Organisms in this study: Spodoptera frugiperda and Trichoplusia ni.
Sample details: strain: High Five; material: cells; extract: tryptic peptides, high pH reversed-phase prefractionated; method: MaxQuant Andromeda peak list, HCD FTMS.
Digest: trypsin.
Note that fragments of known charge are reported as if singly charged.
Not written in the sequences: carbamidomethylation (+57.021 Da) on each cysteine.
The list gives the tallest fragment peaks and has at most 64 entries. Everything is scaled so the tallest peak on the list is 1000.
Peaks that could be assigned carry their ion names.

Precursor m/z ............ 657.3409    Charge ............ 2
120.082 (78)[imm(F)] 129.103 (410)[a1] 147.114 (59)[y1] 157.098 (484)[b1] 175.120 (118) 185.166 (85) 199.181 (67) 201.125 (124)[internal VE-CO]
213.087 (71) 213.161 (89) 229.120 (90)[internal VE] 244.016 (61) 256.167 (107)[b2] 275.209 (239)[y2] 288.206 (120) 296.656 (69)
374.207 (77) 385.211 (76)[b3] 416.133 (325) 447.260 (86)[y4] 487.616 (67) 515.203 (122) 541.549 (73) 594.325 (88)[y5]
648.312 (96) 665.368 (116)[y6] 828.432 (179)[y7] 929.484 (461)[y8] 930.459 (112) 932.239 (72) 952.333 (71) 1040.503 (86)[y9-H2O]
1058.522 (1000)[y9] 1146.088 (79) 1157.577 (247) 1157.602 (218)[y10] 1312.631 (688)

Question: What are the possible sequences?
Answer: [Carbamyl]-LVETYAFGDKK
Match probability: 0.90

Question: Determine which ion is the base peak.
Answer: What appears at m/z 1058.522 is y9, namely the last 9 residues (ETYAFGDKK), charge 1+.

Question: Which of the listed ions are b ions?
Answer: b1, b2 and b3.

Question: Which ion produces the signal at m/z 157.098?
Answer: m/z 157.098 is b1: the first residue (L), charge 1+.

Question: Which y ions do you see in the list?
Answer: y1, y2, y4, y5, y6, y7, y8, y9 and y10.